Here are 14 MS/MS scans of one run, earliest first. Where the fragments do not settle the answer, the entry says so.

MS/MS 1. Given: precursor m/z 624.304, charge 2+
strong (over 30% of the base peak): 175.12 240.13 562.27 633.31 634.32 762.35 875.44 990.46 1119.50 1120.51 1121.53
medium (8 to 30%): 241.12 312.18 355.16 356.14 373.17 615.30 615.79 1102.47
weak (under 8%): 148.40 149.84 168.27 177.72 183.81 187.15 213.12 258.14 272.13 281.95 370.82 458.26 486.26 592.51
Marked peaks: 175.12 [y1]; 240.13 [b2-H2O]; 241.12 [b2-NH3]; 258.14 [b2]; 312.18 [y2]; 355.16 [b3-H2O]; 356.14 [b3-NH3]; 373.17 [b3]; 458.26 [a4]; 486.26 [b4]; 562.27 [y4]; 615.30 [b5]; 615.79 [precursor-NH3(2+)]; 633.31 [y5]; 762.35 [y6]; 875.44 [y7]; 990.46 [y8]; 1102.47 [y9-NH3]; 1119.50 [y9]; 1120.51 [y9 M+1]
Candidate: KEDLEASYHR
Est. probability: 99%
Mods: none
Molecular formula: C53H82N16O19
Share of listed intensity explained: 85%
Source protein: beta-N-acetylhexosaminidase (hydA, Q6URH9)
Measured neutral mass: 1246.593 Da

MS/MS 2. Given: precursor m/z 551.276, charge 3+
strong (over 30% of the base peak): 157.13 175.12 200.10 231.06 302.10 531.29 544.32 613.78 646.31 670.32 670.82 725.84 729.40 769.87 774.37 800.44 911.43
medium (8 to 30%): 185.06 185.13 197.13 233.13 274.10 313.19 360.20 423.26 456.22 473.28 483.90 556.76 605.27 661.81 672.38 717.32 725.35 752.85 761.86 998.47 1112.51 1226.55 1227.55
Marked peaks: 157.13 [a2]; 175.12 [y1]; 185.13 [b2]; 200.10 [internal-AQ]; 313.19 [b3]; 456.22 [y7(2+)]; 531.29 [y4]; 556.76 [y9(2+)]; 605.27 [y10-NH3(2+)]; 613.78 [y10(2+)]; 646.31 [y5]; 661.81 [y11-NH3(2+)]; 670.32 [y11(2+)]; 670.82 [y11(2+) M+1]; 725.35 [y12-H2O(2+)]; 725.84 [y12-NH3(2+)]; 769.87 [y13(2+)]; 774.37 [y6]; 911.43 [y7]; 998.47 [y8]; 1112.51 [y9]; 1226.55 [y10]; 1227.55 [y10 M+1]
Candidate: IAQLNNSHQDQLDR
Est. probability: 99%
Mods: none
Molecular formula: C67H110N24O25
Share of listed intensity explained: 58%
Source protein: Uncharacterized protein (B9G79_08645, A0A1Z3N851)
Measured neutral mass: 1650.806 Da

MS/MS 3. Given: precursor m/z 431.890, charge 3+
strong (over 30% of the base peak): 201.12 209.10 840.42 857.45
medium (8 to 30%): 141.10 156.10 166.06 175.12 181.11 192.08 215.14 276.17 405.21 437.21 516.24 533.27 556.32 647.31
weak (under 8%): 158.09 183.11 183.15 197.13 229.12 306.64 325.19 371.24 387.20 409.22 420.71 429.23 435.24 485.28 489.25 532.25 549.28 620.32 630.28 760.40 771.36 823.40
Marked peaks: 158.09 [y1-NH3]; 175.12 [y1]; 181.11 [internal-AH-CO]; 201.12 [a2]; 209.10 [internal-AH]; 229.12 [b2]; 276.17 [y2]; 325.19 [internal-PLN]; 387.20 [y3-H2O]; 405.21 [y3]; 409.22 [a4]; 420.71 [y7-NH3(2+)]; 429.23 [y7(2+)]; 437.21 [b4]; 516.24 [y4-NH3]; 533.27 [y4]; 630.28 [y5-NH3]; 647.31 [y5]; 760.40 [y6]; 840.42 [y7-NH3]; 857.45 [y7]
Candidate: DIAHPLNQETR
Est. probability: 99%
Mods: none
Molecular formula: C54H88N18O19
Share of listed intensity explained: 76%
Source protein: Putative septation protein SpoVG (spoVG, Q6MJH6)
Measured neutral mass: 1292.648 Da

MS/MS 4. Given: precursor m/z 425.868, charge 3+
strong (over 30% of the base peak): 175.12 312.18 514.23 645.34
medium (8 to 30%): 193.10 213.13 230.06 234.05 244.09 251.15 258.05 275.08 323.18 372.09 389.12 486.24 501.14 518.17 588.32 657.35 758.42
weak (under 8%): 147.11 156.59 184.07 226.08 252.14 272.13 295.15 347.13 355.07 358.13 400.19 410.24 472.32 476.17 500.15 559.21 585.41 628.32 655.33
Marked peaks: 156.59 [y2(2+)]; 175.12 [y1]; 213.13 [y3(2+)]; 226.08 [internal-NE-H2O]; 244.09 [internal-NE]; 251.15 [internal-LH]; 258.05 [b2-NH3]; 275.08 [b2]; 295.15 [y2-NH3]; 312.18 [y2]; 323.18 [y5(2+)]; 358.13 [internal-NNE]; 372.09 [b3-NH3]; 389.12 [b3]; 500.15 [b4-H2O]; 501.14 [b4-NH3]; 518.17 [b4]; 588.32 [y4]; 628.32 [y5-NH3]; 645.34 [y5]; 758.42 [y6]
Candidate: C(+57.02)NNEIGYLHR
Est. probability: 99%
Mods: carbamidomethylation on C1
Molecular formula: C53H82N18O17S
Share of listed intensity explained: 70%
Source protein: NADH-quinone oxidoreductase subunit C/D (nuoC, Q6MIR5)
Measured neutral mass: 1274.582 Da

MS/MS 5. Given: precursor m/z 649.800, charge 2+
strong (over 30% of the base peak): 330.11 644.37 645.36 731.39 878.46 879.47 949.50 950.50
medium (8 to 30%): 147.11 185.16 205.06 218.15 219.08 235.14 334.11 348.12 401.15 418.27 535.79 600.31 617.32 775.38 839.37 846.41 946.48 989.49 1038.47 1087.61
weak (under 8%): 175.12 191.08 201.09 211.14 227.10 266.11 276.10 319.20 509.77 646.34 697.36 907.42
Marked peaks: 175.12 [y1]; 276.10 [b3]; 646.34 [y6-CH4SO]; 775.38 [y7-CH4SO]; 839.37 [y7]; 846.41 [b9]
Candidate: GMSLAEASVM(+15.99)MR
Est. probability: 45%
Lower-ranked matches: GMSLAEASVMM(+15.99)R (45%)
Source protein: Peptidase S41 (B9G79_17455, A0A1Z3NCR2)
Measured neutral mass: 1297.585 Da
Probable co-eluting peptide: EAM(+15.99)AFSPESLAK (2+, m/z 648.81): 147.11 [y1]; 201.09 [b2]; 218.15 [y2]; 348.12 [b3]; 418.27 [y4]; 731.39 [y7]; 878.46 [y8]; 949.50 [y9]

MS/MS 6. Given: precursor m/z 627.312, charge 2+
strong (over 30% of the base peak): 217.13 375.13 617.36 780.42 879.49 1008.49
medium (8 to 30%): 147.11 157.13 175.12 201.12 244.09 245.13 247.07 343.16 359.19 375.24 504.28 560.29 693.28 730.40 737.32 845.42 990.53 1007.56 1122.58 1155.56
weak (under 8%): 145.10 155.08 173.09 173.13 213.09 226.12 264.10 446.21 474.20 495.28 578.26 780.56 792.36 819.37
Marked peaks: 173.13 [internal-SI-CO]; 175.12 [y1]; 201.12 [internal-SI]; 244.09 [internal-DQ]; 247.07 [b2]; 343.16 [internal-DQV]; 375.13 [b3]; 375.24 [y3]; 446.21 [a4]; 474.20 [b4]; 495.28 [y8-H2O(2+)]; 504.28 [y4]; 617.36 [y5]; 780.42 [y6]; 879.49 [y7]; 990.53 [y8-NH3]; 1122.58 [y9]
Candidate: MDQVYIESIR
Est. probability: 98%
Mods: none
Molecular formula: C54H88N14O18S
Share of listed intensity explained: 56%
Measured neutral mass: 1252.609 Da

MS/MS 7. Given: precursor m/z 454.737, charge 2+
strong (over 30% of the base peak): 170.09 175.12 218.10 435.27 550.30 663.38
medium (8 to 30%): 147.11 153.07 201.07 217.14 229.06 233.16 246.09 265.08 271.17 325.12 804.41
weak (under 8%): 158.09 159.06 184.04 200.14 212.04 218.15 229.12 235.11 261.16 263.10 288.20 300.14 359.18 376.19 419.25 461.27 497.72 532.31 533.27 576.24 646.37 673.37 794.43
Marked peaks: 158.09 [y1-NH3]; 175.12 [y1]; 218.10 [a2]; 229.06 [b2-NH3]; 229.12 [internal-ID]; 233.16 [internal-FL-CO]; 235.11 [internal-DF-CO]; 246.09 [b2]; 261.16 [internal-FL]; 263.10 [internal-DF]; 271.17 [y2-NH3]; 288.20 [y2]; 359.18 [b3]; 376.19 [internal-IDF]; 435.27 [y3]; 533.27 [y4-NH3]; 550.30 [y4]; 663.38 [y5]; 794.43 [y6]
Candidate: NMIDFLR
Est. probability: 99%
Mods: none
Molecular formula: C40H65N11O11S
Share of listed intensity explained: 68%
Measured neutral mass: 907.459 Da

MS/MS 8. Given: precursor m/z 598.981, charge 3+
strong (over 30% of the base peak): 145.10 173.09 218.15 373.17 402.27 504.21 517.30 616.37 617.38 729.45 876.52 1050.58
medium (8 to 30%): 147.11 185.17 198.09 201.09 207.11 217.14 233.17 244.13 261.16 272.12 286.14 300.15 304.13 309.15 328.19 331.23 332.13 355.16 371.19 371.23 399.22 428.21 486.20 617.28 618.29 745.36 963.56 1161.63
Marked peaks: 145.10 [a2]; 147.11 [y1]; 173.09 [b2]; 201.09 [internal-AE]; 218.15 [y2]; 233.17 [internal-FL-CO]; 244.13 [b3]; 261.16 [internal-FL]; 272.12 [internal-AAE]; 286.14 [internal-VDA]; 300.15 [internal-DAI]; 328.19 [internal-LVD]; 331.23 [y3]; 332.13 [internal-AEM]; 355.16 [b4-H2O]; 373.17 [b4]; 399.22 [internal-LVDA]; 402.27 [y4]; 486.20 [b5-H2O]; 504.21 [b5]; 517.30 [y5]; 616.37 [y6]; 729.45 [y7]; 745.36 [b7]; 876.52 [y8]; 963.56 [y9]; 1050.58 [y10]
Candidate: TAAEMIQSSFLVDAIAK
Est. probability: 99%
Mods: none
Molecular formula: C79H131N19O26S
Share of listed intensity explained: 83%
Source protein: Trigger factor (tig, Q6MH01)
Measured neutral mass: 1793.921 Da

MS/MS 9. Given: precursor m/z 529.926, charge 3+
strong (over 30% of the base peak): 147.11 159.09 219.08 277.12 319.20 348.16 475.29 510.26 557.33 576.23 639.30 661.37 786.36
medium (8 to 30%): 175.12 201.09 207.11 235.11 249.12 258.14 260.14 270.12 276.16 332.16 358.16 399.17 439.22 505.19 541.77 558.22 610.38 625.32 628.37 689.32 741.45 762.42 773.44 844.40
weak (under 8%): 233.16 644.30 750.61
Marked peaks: 147.11 [y1]; 219.08 [b2]; 258.14 [y2-H2O]; 276.16 [y2]; 332.16 [b3]; 348.16 [internal-FEA]; 358.16 [internal-IED]; 439.22 [y3]; 505.19 [internal-M(+15.99)IED]; 510.26 [y4]; 558.22 [b5-H2O]; 576.23 [b5]; 625.32 [b6-CH4SO]; 639.30 [y5]; 689.32 [b6]; 786.36 [y6]
Candidate: AM(+15.99)IEDLIFEAYEK
Est. probability: 99%
Mods: oxidation on M2
Molecular formula: C72H110N14O24S
Share of listed intensity explained: 47%
Source protein: Putative septation protein SpoVG (spoVG, Q6MJH6)
Measured neutral mass: 1586.756 Da

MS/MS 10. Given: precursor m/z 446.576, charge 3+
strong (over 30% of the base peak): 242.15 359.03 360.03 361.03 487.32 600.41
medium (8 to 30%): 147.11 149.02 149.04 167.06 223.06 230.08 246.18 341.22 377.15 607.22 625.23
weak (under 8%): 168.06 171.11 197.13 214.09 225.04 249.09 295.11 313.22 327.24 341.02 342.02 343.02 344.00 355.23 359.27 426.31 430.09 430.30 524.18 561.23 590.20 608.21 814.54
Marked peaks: 147.11 [y1]; 230.08 [b2]; 242.15 [internal-LGA]; 246.18 [y2]; 341.22 [internal-GAIV]; 355.23 [internal-LLGA]; 359.27 [y3]; 377.15 [b3]; 430.30 [y4]; 487.32 [y5]; 524.18 [b4]; 561.23 [b5-CH4SO]; 600.41 [y6]; 607.22 [b5-H2O]; 625.23 [b5]; 814.54 [y8]
Candidate: DNFM(+15.99)TLLGAIVK
Est. probability: 99%
Mods: oxidation on M4
Molecular formula: C60H100N14O18S
Share of listed intensity explained: 38%
Source protein: Large ribosomal subunit protein uL1 (rplA, Q6MJ04)
Measured neutral mass: 1336.706 Da

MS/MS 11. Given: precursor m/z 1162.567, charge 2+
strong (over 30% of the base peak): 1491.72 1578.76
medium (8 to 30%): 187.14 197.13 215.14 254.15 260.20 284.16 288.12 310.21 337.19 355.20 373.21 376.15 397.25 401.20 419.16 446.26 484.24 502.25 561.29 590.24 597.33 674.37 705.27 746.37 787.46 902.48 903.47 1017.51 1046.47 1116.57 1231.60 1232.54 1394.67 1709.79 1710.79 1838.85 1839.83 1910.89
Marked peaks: 187.14 [a2]; 197.13 [b2-H2O]; 215.14 [b2]; 260.20 [y2]; 288.12 [internal-SAE]; 310.21 [b3-H2O]; 373.21 [internal-TLSA]; 376.15 [internal-PYD]; 397.25 [b4-H2O]; 401.20 [internal-LSAE]; 419.16 [internal-SAEM]; 446.26 [y4]; 561.29 [y5]; 590.24 [internal-PYDVD]; 597.33 [b6-H2O]; 674.37 [y6]; 705.27 [internal-PYDVDD]; 746.37 [b7]; 787.46 [y7]; 902.48 [y8]; 1017.51 [y9]; 1116.57 [y10]; 1231.60 [y11]; 1394.67 [y12]; 1491.72 [y13]; 1578.76 [y14]; 1709.79 [y15]; 1710.79 [y15 M+1]; 1838.85 [y16]
Candidate: ITLSAEMSPYDVDDLLDADIK
Est. probability: 99%
Mods: none
Molecular formula: C101H162N22O38S
Share of listed intensity explained: 77%
Measured neutral mass: 2323.119 Da

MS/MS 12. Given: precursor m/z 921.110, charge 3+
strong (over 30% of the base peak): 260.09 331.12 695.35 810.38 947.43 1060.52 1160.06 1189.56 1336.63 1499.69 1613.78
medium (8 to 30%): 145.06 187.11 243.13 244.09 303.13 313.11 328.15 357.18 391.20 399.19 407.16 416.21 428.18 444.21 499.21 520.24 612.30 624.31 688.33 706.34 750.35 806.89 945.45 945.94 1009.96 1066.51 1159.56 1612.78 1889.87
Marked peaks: 145.06 [b2]; 187.11 [internal-SV]; 243.13 [internal-LE]; 244.09 [internal-EN]; 260.09 [b3]; 303.13 [a4]; 313.11 [b4-H2O]; 331.12 [b4]; 357.18 [internal-LEN]; 391.20 [internal-NYL]; 407.16 [internal-ENY]; 416.21 [a5]; 444.21 [b5]; 520.24 [internal-LENY]; 612.30 [b7-H2O]; 624.31 [y5]; 695.35 [y6]; 750.35 [y12(2+)]; 806.89 [y13(2+)]; 810.38 [y7]; 945.45 [y15(2+)]; 945.94 [y15(2+) M+1]; 947.43 [y8]; 1009.96 [y16(2+)]; 1060.52 [y9]; 1066.51 [y17(2+)]; 1159.56 [y19(2+)]; 1160.06 [y19(2+) M+1]; 1189.56 [y10]; 1336.63 [y11]; 1499.69 [y12]; 1612.78 [y13]; 1613.78 [y13 M+1]; 1889.87 [y15]
Candidate: SGDAISVLENYLYFELHDASFQSR
Est. probability: 99%
Mods: none
Molecular formula: C124H181N31O41
Share of listed intensity explained: 93%
Source protein: FHA domain-containing protein (B9G79_15955, A0A1Z3NBW1)
Measured neutral mass: 2760.308 Da

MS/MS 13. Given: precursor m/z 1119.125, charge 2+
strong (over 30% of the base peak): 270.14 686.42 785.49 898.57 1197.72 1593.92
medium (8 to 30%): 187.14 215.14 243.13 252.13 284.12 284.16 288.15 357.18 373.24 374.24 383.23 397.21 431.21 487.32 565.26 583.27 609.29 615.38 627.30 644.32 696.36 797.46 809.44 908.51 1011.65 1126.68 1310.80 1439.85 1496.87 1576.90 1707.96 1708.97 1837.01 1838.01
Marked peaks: 187.14 [internal-TI-CO]; 215.14 [internal-TI]; 243.13 [internal-IE]; 270.14 [b3-H2O]; 284.12 [internal-PGE]; 288.15 [b3]; 357.18 [internal-IEN]; 374.24 [y3]; 383.23 [b4-H2O]; 397.21 [internal-PGEL]; 431.21 [internal-STIE]; 487.32 [y4]; 583.27 [internal-PGELAD]; 615.38 [y5]; 627.30 [b6-NH3]; 644.32 [b6]; 686.42 [y6]; 785.49 [y7]; 797.46 [y15(2+)]; 898.57 [y8]; 1011.65 [y9]; 1126.68 [y10]; 1197.72 [y11]; 1310.80 [y12]; 1439.85 [y13]; 1496.87 [y14]; 1576.90 [y15-NH3]; 1593.92 [y15]; 1707.96 [y16]; 1708.97 [y16 M+1]; 1837.01 [y17]; 1838.01 [y17 M+1]
Candidate: VSTIENPGELADIIVAQLNLK
Est. probability: 99%
Mods: none
Molecular formula: C99H169N25O33
Share of listed intensity explained: 88%
Source protein: Lon protease (lon, A0A161PEK6)
Measured neutral mass: 2236.235 Da

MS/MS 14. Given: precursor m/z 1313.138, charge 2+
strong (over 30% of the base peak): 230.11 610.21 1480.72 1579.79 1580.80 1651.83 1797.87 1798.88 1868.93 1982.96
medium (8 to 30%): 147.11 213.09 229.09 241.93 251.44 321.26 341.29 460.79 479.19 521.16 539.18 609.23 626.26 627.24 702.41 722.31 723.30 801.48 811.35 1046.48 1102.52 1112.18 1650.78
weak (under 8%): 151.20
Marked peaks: 147.11 [y1]; 229.09 [b2]; 626.26 [b7-H2O]; 627.24 [b7-NH3]; 702.41 [y6]; 801.48 [y7]; 811.35 [b9-NH3]; 1046.48 [b11]; 1480.72 [y13]; 1579.79 [y14]; 1580.80 [y14 M+1]; 1797.87 [y16]; 1798.88 [y16 M+1]; 1868.93 [y17]
Candidate: NNGGETALAFAVTNDAYDVAEELIK
Est. probability: 90%
Mods: none
Molecular formula: C114H177N29O42
Share of listed intensity explained: 53%
Source protein: Uncharacterized protein (B9G79_02185, A0A1Z3N4Q0)
Measured neutral mass: 2624.261 Da

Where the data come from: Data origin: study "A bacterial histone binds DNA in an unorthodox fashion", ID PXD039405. Conditions of this sample: organism: Bdellovibrio bacteriovorus; material: cells; extract: whole cell extract; method: Q Exactive, HCD, 120 min gradient. The digest was prepared with trypsin. Peptide fragmentation: HCD.